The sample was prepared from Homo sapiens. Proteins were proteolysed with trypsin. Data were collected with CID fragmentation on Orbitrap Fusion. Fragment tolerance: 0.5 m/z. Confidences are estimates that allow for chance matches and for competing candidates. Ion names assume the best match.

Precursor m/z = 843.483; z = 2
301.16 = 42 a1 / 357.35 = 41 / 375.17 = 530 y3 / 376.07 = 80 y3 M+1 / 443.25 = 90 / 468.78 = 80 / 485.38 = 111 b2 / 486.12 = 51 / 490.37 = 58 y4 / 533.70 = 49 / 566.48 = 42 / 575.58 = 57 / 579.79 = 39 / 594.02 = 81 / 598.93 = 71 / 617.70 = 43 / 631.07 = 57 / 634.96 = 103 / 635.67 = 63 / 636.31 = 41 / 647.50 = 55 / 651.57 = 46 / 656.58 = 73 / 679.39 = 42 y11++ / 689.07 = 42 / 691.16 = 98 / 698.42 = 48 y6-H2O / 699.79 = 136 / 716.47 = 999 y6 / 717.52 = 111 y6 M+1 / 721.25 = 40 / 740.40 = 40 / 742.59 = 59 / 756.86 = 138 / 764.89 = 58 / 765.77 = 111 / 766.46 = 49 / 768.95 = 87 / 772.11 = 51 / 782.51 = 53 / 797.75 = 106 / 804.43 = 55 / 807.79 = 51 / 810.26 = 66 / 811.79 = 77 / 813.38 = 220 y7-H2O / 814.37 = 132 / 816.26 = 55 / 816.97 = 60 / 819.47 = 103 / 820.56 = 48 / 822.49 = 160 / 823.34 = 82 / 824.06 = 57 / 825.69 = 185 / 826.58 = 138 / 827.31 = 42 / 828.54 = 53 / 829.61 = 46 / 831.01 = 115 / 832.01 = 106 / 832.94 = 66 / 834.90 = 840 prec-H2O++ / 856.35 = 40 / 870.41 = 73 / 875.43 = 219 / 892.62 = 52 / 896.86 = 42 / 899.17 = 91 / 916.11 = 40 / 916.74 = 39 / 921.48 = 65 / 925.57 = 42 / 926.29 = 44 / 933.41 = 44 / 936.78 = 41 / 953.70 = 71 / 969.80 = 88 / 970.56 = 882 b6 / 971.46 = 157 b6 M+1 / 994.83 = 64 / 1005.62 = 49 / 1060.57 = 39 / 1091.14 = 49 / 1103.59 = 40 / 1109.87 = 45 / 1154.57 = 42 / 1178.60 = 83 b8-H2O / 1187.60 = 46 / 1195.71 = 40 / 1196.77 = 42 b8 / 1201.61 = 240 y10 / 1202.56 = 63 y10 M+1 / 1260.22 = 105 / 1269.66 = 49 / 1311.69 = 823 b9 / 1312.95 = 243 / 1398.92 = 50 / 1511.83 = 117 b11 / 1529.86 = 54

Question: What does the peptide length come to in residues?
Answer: 12 residues.

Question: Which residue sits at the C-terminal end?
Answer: That is arginine (R).

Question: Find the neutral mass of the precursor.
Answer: Computed: 1684.951 Da. Method: (m/z − 1.00728) × 2.

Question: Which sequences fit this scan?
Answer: [+229.1629]-VRPC[+57.0215]IDLIDSLR 99%

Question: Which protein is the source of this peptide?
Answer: Interferon-induced GTP-binding protein Mx2 (MX2, P20592), residues 97 to 108; number of other genes with the same peptide: 1.

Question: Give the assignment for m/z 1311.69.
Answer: m/z 1311.69 is assigned as b9, that is, the first 9 residues (VRPCIDLID), charge 1+.

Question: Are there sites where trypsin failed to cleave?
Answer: Missed sites: 0.

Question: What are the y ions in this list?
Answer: y3, y4, y6, y10 and y11.